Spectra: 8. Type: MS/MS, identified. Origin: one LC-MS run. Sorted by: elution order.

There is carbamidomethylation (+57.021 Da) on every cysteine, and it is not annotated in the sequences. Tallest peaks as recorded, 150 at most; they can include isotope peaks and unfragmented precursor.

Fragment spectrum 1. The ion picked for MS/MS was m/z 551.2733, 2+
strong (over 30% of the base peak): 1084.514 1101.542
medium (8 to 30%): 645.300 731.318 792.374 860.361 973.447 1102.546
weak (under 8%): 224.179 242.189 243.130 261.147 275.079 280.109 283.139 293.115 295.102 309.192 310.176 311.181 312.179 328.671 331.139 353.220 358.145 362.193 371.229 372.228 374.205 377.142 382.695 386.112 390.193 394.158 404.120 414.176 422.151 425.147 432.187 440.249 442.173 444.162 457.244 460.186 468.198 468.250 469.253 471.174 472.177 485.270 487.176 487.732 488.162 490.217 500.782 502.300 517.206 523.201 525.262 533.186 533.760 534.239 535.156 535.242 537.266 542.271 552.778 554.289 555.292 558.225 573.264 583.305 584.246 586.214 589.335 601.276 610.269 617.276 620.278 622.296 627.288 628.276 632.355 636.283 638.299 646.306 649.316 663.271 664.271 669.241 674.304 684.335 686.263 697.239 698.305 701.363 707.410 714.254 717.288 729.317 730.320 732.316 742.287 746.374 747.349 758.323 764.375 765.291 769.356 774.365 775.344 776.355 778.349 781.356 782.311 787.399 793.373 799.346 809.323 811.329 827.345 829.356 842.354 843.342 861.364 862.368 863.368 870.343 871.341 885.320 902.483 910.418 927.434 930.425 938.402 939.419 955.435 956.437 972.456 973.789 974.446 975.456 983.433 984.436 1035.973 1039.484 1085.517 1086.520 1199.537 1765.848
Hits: {"KLENCFYK": "very high"}
PTMs: only the fixed ones
Measured neutral mass: 1100.532 Da
Annotated peaks: 1101.542 = precursor | 860.361 = y6 | 973.447 = y7 | 1102.546 = precursor isotope | 792.374 = b6 | 645.300 = b5 | 731.318 = y5 | 310.176 = y2 | 617.276 = y4 | 628.276 = b5-NH3 | 955.435 = b7 | 843.342 = y6-NH3 | 974.446 = y7 isotope | 775.344 = b6-NH3 | 764.375 = a6 | 927.434 = a7 | 457.244 = y3 | 646.306 = b5 isotope | 938.402 = b7-NH3 | 422.151 = internal-NCF | 842.354 = y6-H2O | 485.270 = b4 | 371.229 = b3 | 542.271 = precursor-H2O++ | 732.316 = y5 isotope | 793.373 = b6 isotope | 956.437 = b7 isotope | 517.206 = internal-LENC | 975.456 = y7 2nd isotope | 468.250 = b4-NH3 | 353.220 = b3-H2O | 861.364 = y6 isotope | 311.181 = y2 isotope | 774.365 = b6-H2O | 627.288 = b5-H2O | 242.189 = b2 | 224.179 = b2-H2O

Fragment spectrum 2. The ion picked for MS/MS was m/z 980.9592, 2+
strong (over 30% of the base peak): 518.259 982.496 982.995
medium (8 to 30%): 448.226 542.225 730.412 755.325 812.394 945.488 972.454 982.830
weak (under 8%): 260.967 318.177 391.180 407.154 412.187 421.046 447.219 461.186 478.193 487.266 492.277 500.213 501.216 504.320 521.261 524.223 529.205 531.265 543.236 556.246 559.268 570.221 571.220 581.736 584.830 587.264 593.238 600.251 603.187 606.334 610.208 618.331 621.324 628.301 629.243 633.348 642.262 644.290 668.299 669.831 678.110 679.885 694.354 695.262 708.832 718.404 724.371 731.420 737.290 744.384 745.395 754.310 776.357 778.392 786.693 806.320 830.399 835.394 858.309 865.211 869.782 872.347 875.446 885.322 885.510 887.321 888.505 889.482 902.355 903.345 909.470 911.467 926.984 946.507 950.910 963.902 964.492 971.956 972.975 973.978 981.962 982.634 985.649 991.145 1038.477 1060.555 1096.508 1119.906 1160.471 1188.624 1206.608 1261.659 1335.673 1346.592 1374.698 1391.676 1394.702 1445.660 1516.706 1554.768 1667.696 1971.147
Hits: {"YNEYGQFNGSALVAENGK": "very high"}
PTMs: none
Measured neutral mass: 1959.904 Da
Annotated peaks: 518.259 = y5 | 972.454 = precursor-NH3++ | 542.225 = a4 | 945.488 = y10 | 730.412 = y7 | 318.177 = y3 | 407.154 = b3 | 610.208 = b5-NH3 | 1391.676 = y14 | 737.290 = b6-H2O | 1188.624 = y12-H2O | 971.956 = precursor-H2O++ | 570.221 = b4 | 478.193 = internal-EYGQ | 1206.608 = y12 | 902.355 = b7 | 447.219 = y4 | 1160.471 = b10 | 1554.768 = y15 | 521.261 = y11-H2O++ | 731.420 = y7 isotope

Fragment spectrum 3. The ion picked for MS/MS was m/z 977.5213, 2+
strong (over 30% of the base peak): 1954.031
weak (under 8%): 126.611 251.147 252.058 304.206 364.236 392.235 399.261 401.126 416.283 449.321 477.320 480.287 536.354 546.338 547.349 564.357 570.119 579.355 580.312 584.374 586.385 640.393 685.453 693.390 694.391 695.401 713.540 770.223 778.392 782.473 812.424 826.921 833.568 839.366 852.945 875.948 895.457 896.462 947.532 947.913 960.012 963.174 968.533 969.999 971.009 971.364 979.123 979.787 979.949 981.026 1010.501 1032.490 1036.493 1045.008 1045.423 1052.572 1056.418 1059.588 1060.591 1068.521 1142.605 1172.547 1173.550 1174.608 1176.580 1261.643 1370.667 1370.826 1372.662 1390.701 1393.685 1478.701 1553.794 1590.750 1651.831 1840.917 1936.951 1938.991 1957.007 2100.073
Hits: {"IHLLSESDNYPTPALVGK": "high"}
PTMs: none
Measured neutral mass: 1953.028 Da
Annotated peaks: 1954.031 = precursor | 782.473 = y8 | 477.320 = b4 | 1840.917 = y17 | 584.374 = y6 | 364.236 = b3 | 1372.662 = y13-H2O | 1651.831 = b15 | 1172.547 = b10 | 546.338 = b5-H2O | 1370.667 = b12 | 895.457 = b8 | 564.357 = b5 | 1261.643 = y12 | 1390.701 = y13 | 1059.588 = y10 | 1173.550 = b10 isotope | 399.261 = y4-NH3 | 449.321 = a4 | 416.283 = y4 | 536.354 = a5 | 251.147 = b2 | 875.948 = b16++ | 693.390 = b6 | 1174.608 = y11 | 1060.591 = y10 isotope | 896.462 = b8 isotope

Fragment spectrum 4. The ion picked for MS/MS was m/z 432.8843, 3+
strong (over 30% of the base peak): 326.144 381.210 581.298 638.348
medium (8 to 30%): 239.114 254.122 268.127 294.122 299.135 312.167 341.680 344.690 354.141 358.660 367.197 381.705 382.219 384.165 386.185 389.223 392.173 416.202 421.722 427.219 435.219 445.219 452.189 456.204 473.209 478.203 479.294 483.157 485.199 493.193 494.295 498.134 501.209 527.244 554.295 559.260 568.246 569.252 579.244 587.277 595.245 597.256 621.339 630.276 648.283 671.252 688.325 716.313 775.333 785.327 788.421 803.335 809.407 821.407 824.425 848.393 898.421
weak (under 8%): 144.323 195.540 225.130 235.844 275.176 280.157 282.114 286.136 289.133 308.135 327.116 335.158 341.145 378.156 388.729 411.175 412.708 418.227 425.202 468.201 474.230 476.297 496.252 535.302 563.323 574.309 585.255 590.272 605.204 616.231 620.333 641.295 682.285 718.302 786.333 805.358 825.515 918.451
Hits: {"STHFWGSLFSK": "very high"}
PTMs: none
Measured neutral mass: 1295.631 Da
Annotated peaks: 638.348 = y6 | 381.210 = y3 | 326.144 = b3 | 473.209 = b4 | 785.327 = b7-H2O | 803.335 = b7 | 494.295 = y4 | 716.313 = b6 | 358.660 = b6++ | 478.203 = internal-FWGS | 435.219 = internal-SLFS | 898.421 = b8-H2O | 824.425 = y7 | 445.219 = a4 | 308.135 = b3-H2O | 563.323 = y5-H2O | 786.333 = b7-H2O isotope | 620.333 = y6-H2O

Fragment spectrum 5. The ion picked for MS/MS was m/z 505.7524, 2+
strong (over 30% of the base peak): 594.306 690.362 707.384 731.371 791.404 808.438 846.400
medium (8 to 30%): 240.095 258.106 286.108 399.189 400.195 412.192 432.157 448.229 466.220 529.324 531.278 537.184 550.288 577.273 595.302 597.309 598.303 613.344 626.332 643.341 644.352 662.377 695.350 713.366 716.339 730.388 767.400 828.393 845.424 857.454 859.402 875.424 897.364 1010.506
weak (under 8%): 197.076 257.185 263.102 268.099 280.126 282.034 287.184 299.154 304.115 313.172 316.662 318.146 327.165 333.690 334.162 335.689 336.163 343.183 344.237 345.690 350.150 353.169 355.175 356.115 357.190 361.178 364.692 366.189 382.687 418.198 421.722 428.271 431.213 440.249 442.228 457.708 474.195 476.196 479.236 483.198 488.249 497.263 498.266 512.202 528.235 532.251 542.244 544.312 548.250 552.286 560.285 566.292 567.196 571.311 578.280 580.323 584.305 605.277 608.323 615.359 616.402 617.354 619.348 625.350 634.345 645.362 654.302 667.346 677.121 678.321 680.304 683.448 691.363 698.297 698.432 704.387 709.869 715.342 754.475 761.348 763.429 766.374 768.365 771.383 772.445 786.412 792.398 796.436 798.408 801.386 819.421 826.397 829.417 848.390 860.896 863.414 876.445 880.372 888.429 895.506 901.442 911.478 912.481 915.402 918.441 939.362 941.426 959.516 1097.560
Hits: {"DSTIKWNF": "very high"}
PTMs: none
Measured neutral mass: 1009.490 Da
Annotated peaks: 594.306 = y4 | 707.384 = y5 | 808.438 = y6 | 690.362 = y5-NH3 | 731.371 = b6 | 791.404 = y6-NH3 | 286.108 = b3-H2O | 399.189 = b4-H2O | 828.393 = b7-NH3 | 845.424 = b7 | 577.273 = y4-NH3 | 713.366 = b6-H2O | 400.195 = b4-H2O isotope | 448.229 = y7++ | 578.280 = y4-NH3 isotope | 366.189 = b6++ | 345.690 = y5-NH3++ | 691.363 = y5-NH3 isotope | 357.190 = b6-H2O++ | 304.115 = b3 | 263.102 = y2-NH3 | 280.126 = y2

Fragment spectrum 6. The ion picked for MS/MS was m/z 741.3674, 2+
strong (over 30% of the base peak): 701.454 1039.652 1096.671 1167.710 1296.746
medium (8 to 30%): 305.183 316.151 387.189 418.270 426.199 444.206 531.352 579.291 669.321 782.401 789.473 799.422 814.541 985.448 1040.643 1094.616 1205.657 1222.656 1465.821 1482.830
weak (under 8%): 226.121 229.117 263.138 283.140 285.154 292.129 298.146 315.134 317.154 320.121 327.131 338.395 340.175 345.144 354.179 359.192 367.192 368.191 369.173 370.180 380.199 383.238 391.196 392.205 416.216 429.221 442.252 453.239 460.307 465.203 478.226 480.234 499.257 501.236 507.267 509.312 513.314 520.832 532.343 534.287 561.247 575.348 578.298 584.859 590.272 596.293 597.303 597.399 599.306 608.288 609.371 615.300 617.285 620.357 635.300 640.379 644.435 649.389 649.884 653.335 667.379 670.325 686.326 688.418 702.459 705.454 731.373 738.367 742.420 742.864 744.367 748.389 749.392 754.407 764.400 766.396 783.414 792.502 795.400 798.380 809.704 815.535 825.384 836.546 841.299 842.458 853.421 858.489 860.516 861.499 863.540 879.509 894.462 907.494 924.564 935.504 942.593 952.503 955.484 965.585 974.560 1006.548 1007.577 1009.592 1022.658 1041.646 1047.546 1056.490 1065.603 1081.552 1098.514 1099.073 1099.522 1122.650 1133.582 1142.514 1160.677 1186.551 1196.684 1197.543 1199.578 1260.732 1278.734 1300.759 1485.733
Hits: {"QGVVLCSFGDMIR": "high"}
PTMs: only the fixed ones
Measured neutral mass: 1480.720 Da
Annotated peaks: 825.384 = y7 | 367.192 = b4-NH3 | 744.367 = b7 | 1098.514 = y9 | 738.367 = y6 | 285.154 = b3

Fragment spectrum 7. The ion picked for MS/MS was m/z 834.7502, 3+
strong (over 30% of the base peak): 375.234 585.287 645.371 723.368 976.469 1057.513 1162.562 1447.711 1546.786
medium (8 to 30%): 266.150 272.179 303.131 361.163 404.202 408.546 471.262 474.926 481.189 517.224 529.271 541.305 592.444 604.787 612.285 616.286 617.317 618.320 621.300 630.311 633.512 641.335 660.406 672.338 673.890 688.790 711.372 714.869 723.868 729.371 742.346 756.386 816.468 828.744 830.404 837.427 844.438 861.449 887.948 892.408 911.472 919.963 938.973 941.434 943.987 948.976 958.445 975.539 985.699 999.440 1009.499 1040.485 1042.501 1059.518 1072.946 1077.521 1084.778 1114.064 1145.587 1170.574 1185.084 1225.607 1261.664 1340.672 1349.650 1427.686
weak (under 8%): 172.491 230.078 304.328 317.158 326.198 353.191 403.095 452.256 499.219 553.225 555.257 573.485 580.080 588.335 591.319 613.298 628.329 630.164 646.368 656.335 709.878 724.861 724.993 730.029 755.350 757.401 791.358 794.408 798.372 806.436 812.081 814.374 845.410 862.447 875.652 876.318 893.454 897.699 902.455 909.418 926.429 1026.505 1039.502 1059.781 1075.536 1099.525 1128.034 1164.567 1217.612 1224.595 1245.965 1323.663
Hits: {"GGTVSDVLDNVPSVSVDSEGNVSLR": "very high"}
PTMs: none
Measured neutral mass: 2501.229 Da
Annotated peaks: 976.469 = y9 | 1057.513 = b11 | 1162.562 = y11 | 645.371 = y6 | 723.368 = y14++ | 375.234 = y3 | 585.287 = internal-PSVSVD | 1427.686 = b15 | 861.449 = y8 | 723.868 = y14++ isotope | 729.371 = b8 | 1040.485 = b11-NH3 | 958.445 = b10 | 943.987 = y18++ | 529.271 = y10-H2O++ | 941.434 = b10-NH3 | 616.286 = b7 | 517.224 = b6 | 756.386 = y7-H2O | 828.744 = precursor-H2O+++ | 1042.501 = y20-NH3++ | 1340.672 = b14 | 711.372 = b8-H2O | 1075.536 = y10 | 230.078 = internal-DN | 588.335 = y5 | 1323.663 = b14-NH3 | 1039.502 = b11-H2O | 628.329 = y6-NH3 | 1224.595 = b13-NH3 | 499.219 = b6-H2O | 862.447 = y8 isotope

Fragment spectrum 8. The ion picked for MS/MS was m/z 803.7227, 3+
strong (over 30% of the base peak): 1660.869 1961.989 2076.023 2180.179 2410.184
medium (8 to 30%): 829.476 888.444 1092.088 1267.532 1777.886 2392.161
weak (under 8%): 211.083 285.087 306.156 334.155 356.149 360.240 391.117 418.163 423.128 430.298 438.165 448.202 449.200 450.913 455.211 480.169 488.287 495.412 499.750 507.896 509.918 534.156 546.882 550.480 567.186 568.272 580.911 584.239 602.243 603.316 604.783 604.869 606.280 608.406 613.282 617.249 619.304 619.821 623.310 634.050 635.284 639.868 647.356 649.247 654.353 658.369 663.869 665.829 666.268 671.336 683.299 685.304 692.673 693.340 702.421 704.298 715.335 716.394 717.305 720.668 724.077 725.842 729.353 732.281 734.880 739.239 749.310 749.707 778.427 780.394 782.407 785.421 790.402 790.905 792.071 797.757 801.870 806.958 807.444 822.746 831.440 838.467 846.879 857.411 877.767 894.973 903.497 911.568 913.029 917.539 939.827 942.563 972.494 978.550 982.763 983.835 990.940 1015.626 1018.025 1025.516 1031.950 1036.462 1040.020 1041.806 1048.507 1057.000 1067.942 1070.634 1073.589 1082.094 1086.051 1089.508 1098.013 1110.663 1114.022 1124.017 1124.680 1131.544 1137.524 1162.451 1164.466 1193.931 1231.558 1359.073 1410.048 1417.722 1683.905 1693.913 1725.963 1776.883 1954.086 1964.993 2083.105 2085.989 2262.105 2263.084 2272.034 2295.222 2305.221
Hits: {"FWNWDPSNDRDFTGLQVLAK": "high"}
PTMs: none
Measured neutral mass: 2408.146 Da
Annotated peaks: 2076.023 = y18 | 1660.869 = y15 | 1961.989 = y17 | 888.444 = y16++ | 334.155 = b2 | 306.156 = a2 | 448.202 = b3 | 782.407 = y14++ | 2262.105 = y19 | 1131.544 = y19++ | 749.310 = b5 | 1073.589 = y10-H2O | 972.494 = y17-H2O++ | 732.281 = b5-NH3 | 430.298 = y4 | 1162.451 = b9 | 617.249 = b4-NH3 | 717.305 = b11++
Another precursor seems to contribute: NNPEEVIGEKDIQLLIDQVNK, charge 3, m/z 803.43; its peaks: 488.287 = y4 | 603.316 = y5 | 683.299 = b6 | 716.394 = y6 | 829.476 = y7 | 942.563 = y8 | 1954.086 = y17 | 2180.179 = y19

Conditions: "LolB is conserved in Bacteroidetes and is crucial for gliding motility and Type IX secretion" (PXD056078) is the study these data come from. Species of origin: Flavobacterium johnsoniae. Proteolysis was carried out with trypsin. Data were collected on timsTOF Pro.